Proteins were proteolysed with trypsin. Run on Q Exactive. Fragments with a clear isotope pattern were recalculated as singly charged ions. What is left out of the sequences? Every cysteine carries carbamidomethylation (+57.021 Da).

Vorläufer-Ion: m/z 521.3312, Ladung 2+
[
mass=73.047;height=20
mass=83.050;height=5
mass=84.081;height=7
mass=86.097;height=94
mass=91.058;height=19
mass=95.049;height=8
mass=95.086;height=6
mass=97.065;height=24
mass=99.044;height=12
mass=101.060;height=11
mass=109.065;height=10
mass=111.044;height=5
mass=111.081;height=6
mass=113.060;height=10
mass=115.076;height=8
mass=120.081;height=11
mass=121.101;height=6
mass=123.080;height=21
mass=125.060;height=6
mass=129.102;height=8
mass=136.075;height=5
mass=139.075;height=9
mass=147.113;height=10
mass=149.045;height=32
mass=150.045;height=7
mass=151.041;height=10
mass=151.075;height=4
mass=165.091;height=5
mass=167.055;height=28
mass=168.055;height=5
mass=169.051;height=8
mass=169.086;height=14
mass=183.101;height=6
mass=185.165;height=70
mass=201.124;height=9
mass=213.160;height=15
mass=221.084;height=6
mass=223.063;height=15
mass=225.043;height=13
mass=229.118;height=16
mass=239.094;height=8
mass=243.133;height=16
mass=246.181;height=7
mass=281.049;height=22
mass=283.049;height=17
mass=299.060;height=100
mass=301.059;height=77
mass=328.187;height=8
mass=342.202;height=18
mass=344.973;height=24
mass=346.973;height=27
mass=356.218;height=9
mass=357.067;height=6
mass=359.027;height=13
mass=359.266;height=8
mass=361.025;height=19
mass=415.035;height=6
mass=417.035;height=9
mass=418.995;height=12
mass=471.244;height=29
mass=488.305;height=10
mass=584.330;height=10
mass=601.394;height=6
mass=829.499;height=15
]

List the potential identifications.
{"VLDLIELVK": "confident"}

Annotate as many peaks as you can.
84.081  imm. K-NH3
86.097  imm. L/I
129.102  y1-H2O
147.113  y1
185.165  a2
213.160  b2
246.181  y2
328.187  b3
342.202  internal LDL
356.218  internal LIE
359.266  y3
471.244  internal DLIE
488.305  y4
601.394  y5
829.499  y7

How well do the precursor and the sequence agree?
We calculate m/z 521.3314, so the error is -0.3 ppm.

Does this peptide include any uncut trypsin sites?
Missed cleavages: none.

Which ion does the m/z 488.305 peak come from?
The peak at m/z 488.305 is y4: the last 4 residues (ELVK), charge 1+.